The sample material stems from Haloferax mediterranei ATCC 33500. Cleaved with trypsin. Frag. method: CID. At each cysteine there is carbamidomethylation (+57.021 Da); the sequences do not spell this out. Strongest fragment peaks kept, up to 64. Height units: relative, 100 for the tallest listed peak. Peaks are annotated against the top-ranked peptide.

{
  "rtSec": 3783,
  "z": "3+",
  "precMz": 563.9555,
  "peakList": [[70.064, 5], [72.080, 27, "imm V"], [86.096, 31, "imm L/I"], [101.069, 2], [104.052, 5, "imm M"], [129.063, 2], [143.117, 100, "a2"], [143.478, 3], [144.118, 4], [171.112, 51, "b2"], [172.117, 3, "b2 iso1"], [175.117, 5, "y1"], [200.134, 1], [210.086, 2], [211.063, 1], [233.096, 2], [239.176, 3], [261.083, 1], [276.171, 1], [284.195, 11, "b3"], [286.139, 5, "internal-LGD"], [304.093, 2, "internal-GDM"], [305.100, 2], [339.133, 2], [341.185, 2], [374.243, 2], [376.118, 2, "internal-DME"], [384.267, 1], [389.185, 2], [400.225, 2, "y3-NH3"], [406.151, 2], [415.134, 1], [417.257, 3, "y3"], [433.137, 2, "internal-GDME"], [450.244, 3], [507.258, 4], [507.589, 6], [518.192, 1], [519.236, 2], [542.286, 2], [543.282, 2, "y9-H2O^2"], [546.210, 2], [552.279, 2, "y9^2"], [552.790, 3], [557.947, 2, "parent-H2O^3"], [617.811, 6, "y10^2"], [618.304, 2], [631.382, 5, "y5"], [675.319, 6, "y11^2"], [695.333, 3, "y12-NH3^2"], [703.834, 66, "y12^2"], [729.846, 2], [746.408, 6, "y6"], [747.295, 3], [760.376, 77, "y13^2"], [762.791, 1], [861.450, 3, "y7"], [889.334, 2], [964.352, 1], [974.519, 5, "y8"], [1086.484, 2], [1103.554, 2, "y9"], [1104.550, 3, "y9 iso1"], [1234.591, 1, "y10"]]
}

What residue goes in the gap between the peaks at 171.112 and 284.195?
The step is 113.083; leucine or isoleucine (L/I) has residue mass 113.084 and matches it.

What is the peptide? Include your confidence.
AVLGDMELDDTLNKR
Certainty: 99%
Other contenders: none in contention

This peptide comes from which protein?
Phosphoesterase (hflC, I3R2N0), residues 130 to 144.

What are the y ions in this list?
y1, y3, y5, y6, y7, y8, y9, y10, y11, y12 and y13.

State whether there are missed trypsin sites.
Cleavage did not occur after K14; the total is 1.

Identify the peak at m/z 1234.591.
For m/z 1234.591, the assignment is y10: the last 10 residues (MELDDTLNKR), charge 1+.